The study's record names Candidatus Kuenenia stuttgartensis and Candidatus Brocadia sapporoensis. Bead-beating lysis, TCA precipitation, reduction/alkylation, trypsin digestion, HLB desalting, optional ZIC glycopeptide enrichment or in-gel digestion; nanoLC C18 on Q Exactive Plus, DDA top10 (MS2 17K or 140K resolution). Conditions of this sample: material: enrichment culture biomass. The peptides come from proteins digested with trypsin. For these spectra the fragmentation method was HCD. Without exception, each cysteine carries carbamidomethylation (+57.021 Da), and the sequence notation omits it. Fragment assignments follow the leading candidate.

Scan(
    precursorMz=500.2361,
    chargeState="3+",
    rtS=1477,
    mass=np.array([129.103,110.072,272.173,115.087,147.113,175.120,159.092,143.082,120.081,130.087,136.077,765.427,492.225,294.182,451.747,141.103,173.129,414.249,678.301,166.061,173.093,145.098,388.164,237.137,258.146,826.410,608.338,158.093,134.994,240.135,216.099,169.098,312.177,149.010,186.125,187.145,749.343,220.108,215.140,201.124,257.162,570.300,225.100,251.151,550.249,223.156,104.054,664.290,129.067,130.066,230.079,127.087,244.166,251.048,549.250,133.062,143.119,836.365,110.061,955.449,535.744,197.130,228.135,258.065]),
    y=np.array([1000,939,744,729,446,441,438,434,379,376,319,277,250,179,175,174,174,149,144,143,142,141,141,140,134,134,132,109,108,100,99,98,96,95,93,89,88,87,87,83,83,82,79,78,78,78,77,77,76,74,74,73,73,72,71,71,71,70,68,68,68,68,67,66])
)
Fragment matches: y1+ 147.113, y2+ 294.182, y5+ 608.338, y7+ 826.410, y8+ 955.449, y9++ 535.744, b2+ 143.082, y1-H2O+ 129.103, y1-NH3+ 130.087, a2+ 115.087, a3+ 186.125, imm(M) 104.054, imm(F) 120.081
Leading candidate: AAATNDESMGKEFK (high)
Mods: none; Chemical formula: C62H99N17O24S; Precursor error: +6.3 ppm; Matched intensity: 35%; Organism: Kuenenia stuttgartiensis; Precursor neutral mass: 1497.686 Da; Residues the ladder does not order: A3-N5, S8-M9, G10-E12
Probably mixed in: KHTSLPSAWGCQK (3+), giving y4+ 492.225, y5+ 678.301, y6+ 749.343, y7+ 836.365